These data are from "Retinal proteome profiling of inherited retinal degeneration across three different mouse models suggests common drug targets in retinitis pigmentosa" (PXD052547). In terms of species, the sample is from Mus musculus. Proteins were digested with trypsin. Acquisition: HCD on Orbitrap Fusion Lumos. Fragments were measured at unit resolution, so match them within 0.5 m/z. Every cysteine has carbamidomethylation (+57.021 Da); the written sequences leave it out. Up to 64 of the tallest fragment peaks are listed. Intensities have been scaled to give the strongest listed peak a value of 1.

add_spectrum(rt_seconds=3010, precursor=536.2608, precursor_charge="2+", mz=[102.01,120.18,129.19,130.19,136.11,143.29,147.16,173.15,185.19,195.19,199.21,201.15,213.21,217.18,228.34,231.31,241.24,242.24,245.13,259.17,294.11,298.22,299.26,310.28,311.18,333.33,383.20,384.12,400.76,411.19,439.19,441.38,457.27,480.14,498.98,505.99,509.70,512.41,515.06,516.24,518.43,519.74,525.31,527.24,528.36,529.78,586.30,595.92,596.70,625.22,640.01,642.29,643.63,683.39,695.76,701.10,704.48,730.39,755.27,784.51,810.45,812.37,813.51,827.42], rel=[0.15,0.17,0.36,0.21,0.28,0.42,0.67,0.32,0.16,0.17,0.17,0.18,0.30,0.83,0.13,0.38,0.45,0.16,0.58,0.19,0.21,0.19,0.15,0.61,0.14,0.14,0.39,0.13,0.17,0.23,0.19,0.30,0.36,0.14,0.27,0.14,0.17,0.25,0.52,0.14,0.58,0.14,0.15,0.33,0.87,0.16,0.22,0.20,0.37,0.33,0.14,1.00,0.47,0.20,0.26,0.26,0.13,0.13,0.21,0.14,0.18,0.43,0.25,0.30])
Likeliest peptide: DEGSK[+43.0058]AFFK
Assignment confidence: probable, 90%
Competing matches: EEGLNAFYK at M+1 - unlikely, 5%
The fragments do not clearly separate these candidates.
Mods: carbamylation on K5
Theoretical neutral mass: 1070.5033 Da
Precursor error: +3.5 ppm
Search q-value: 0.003
Protein match: ADP/ATP translocase 2 (Slc25a5, P51881)
Protein's organism: Mus musculus
Observed mass: 1070.507 Da
Order not fixed by the main ion series: D1-E2, G3-S4
Fragment annotation (best match):
- imm. F, 120.18
- y1-H2O, 129.19
- y1, 147.16
- a2, 217.18
- b2, 245.13
- y2, 294.11
- y3, 441.38
- y4, 512.41
- precursor-H2O^2+, 527.24
- y5, 683.39
- y7-NH3, 810.45
- y7, 827.42